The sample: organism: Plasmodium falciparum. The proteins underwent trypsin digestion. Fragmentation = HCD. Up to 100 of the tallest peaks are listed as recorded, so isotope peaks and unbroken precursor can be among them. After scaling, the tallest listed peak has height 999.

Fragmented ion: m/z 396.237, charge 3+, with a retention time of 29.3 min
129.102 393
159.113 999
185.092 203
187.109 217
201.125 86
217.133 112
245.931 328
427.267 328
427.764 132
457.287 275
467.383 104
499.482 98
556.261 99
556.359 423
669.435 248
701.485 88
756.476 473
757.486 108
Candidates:
* SVFPSIVGRPK - almost certain
Molecular formula: C55H91N15O14
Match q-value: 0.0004
Peak identities:
457.287,y4
556.359,y5
669.435,y6
756.476,y7
427.267,y8(2+)
187.109,b2
129.102,y1-H2O
159.113,a2
185.092,PS internal
201.125,SI internal
757.486,y7 M+1